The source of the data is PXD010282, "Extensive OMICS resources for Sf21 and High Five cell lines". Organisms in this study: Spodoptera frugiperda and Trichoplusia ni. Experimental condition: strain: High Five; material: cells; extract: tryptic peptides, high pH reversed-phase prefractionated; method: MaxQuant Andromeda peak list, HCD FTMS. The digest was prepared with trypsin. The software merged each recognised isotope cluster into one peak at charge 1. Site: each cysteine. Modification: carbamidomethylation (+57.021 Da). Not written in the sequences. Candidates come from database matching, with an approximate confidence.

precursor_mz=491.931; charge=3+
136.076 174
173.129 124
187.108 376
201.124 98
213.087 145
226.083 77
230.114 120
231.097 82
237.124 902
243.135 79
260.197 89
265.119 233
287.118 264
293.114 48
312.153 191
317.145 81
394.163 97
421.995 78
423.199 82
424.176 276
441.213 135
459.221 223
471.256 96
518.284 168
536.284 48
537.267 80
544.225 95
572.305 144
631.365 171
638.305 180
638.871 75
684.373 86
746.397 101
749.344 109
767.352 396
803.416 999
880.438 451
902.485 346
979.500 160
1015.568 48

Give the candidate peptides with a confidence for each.
AASTQIVGDIEELK (confidence 0.99)

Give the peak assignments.
m/z 230.114: b3
m/z 260.197: y2
m/z 317.145: STQ internal
m/z 441.213: b5-18
m/z 459.221: b5
m/z 518.284: y4
m/z 572.305: b6
m/z 631.365: y5
m/z 746.397: y6
m/z 803.416: y7
m/z 902.485: y8
m/z 1015.568: y9

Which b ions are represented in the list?
b3, b5 and b6.

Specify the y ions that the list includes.
y2, y4, y5, y6, y7, y8 and y9.